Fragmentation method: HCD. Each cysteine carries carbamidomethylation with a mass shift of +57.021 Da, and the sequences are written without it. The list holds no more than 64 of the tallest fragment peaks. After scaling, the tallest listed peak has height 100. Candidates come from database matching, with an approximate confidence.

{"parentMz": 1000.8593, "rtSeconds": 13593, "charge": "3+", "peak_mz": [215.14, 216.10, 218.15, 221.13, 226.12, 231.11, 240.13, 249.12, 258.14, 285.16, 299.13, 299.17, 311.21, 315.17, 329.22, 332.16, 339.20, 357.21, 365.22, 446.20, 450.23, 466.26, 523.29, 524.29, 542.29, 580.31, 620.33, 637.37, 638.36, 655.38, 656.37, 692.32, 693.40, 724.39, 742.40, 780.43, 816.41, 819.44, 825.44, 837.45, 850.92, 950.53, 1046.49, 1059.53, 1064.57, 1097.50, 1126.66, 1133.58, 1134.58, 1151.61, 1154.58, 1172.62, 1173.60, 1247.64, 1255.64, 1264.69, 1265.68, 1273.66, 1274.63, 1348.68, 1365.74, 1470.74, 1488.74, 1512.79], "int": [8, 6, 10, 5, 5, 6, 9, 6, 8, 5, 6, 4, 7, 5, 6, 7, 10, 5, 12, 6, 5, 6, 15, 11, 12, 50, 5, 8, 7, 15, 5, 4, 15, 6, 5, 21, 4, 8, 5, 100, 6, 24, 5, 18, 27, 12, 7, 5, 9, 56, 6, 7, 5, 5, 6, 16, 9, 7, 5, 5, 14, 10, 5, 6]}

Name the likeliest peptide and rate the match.
LGSVGQLSTTDLTGGTFTLSNIGSIGGTFAK
Reliability: 99%

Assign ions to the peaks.
y(2) 218.15, y(3) 365.22, y(4) 466.26, y(5) 523.29, y(6) 580.31, y(7) 693.40, y(8) 780.43, y(9) 837.45, y(10) 950.53, y(11) 1064.57, y(12) 1151.61, y(13) 1264.69, y(14) 1365.74, y(24)^2+ 1173.60, b(3) 258.14, b(4) 357.21, b(6) 542.29, b(7) 655.38, b(11) 1059.53, b(12) 1172.62, b(13) 1273.66, y(9)-H2O 819.44, y(12)-NH3 1134.58, b(3)-H2O 240.13, b(4)-H2O 339.20, b(6)-H2O 524.29, b(7)-H2O 637.37, b(7)-NH3 638.36, b(8)-H2O 724.39, b(9)-H2O 825.44, b(16)-H2O 1470.74, a(4) 329.22, internal-LT 215.14, internal-TGG 216.10, internal-TF-CO 221.13, internal-TF-H2O 231.11, internal-TF 249.12, internal-VGQ 285.16, internal-GQL 299.17, internal-LSN 315.17

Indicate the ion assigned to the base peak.
That's y(9) at m/z 837.45, in other words the last 9 residues (GSIGGTFAK), charge 1+.

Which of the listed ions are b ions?
b3, b4, b6, b7, b11, b12 and b13.

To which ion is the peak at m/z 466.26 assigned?
m/z 466.26 is assigned as y(4), that is, the last 4 residues (TFAK), charge 1+.